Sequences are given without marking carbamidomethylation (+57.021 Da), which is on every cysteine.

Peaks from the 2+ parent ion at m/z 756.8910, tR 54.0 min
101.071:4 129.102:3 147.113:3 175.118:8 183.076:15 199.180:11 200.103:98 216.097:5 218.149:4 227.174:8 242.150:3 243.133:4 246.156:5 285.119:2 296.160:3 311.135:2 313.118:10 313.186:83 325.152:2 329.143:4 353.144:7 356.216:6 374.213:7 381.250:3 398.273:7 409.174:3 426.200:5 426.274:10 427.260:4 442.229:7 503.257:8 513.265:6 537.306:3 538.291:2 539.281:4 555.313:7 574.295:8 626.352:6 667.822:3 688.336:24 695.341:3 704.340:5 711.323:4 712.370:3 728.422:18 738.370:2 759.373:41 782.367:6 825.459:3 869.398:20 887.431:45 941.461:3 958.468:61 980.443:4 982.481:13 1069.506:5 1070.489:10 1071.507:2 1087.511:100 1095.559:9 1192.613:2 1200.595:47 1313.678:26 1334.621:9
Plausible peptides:
  AQLIEAQANAEQAR (99%)
Modifications: none
Calculated mass: 1511.7692 Da
Mass error: -1.2 ppm
Share of listed intensity explained: 80%
Cleavages seen: 12 of 13
Residues the ladder does not order: A1-Q2
What each peak is: imm Q = 101.071 | y1 = 175.118 | b2-NH3 = 183.076 | internal LI-CO = 199.180 | b2 = 200.103 | internal LI = 227.174 | internal QL = 242.150 | internal IE = 243.133 | y2 = 246.156 | b3-NH3 = 296.160 | internal EAQ-H2O = 311.135 | b3 = 313.186 | internal EAQ = 329.143 | internal LIE = 356.216 | y3 = 374.213 | a4 = 398.273 | b4 = 426.274 | internal IEAQ = 442.229 | y4 = 503.257 | b5-H2O = 537.306 | b5-NH3 = 538.291 | b5 = 555.313 | y5 = 574.295 | b6 = 626.352 | y6 = 688.336 | y13-H2O^2 = 712.370 | y7 = 759.373 | y8 = 887.431 | y9 = 958.468 | y10-H2O = 1069.506 | y10-NH3 = 1070.489 | y10 = 1087.511 | y11 = 1200.595 | y12 = 1313.678

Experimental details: The digest was prepared with trypsin. MS/MS on Orbitrap Exploris 480, fragmentation by HCD.